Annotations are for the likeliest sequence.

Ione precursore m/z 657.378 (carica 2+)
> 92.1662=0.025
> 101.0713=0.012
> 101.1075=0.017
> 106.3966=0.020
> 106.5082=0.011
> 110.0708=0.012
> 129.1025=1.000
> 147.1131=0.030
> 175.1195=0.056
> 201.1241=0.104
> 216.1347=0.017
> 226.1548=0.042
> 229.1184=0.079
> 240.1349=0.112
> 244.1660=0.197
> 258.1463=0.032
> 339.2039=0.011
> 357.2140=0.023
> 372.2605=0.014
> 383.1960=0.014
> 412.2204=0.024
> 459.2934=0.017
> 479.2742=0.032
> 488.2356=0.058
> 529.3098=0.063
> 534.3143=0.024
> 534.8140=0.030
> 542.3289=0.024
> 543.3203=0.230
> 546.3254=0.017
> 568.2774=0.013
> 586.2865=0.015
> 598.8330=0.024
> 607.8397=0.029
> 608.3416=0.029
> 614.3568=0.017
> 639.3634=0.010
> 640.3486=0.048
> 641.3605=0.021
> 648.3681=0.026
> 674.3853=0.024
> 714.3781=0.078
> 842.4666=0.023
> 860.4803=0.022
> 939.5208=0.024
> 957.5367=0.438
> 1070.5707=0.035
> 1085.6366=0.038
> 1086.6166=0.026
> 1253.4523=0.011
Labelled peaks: 101.0713 [imm. Q]; 101.1075 [imm. K]; 129.1025 [y(1)-18]; 147.1131 [y(1)]; 201.1241 [a(2)]; 216.1347 [internal SK]; 226.1548 [y(2)-18]; 229.1184 [b(2)]; 240.1349 [internal EK-18]; 244.1660 [y(2)]; 258.1463 [internal EK]; 339.2039 [b(3)-18]; 357.2140 [b(3)]; 372.2605 [y(3)]; 412.2204 [internal PSVQ]; 459.2934 [y(4)]; 479.2742 [y(9)^2]; 534.3143 [y(10)-18^2]; 534.8140 [y(10)-18^2 iso1]; 543.3203 [y(10)^2]; 546.3254 [y(5)]; 586.2865 [internal PSVQSS]; 598.8330 [y(11)-18^2]; 607.8397 [y(11)^2]; 608.3416 [y(11)^2 iso1]; 648.3681 [precursor-18^2]; 674.3853 [y(6)]; 842.4666 [y(8)-18]; 860.4803 [y(8)]; 939.5208 [y(9)-18]; 957.5367 [y(9)]; 1085.6366 [y(10)]
Possible sequences:
1. VEKPSVQSSKPK (confident)
Modified residues: none
Calculated mass: 1312.7351 Da
Intensity explained: 84%
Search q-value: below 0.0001
Protein's organism: Mus musculus
Precursor neutral mass: 1312.741 Da
Stretches of unproven order: S5-V6

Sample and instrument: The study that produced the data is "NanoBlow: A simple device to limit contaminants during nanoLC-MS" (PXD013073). The sample was prepared from Mus musculus. Conditions of this sample: material: brain tryptic digest; dose: 100 ng peptide injected. The peptides come from proteins digested with trypsin. Instrument = Q Exactive; fragmentation = HCD.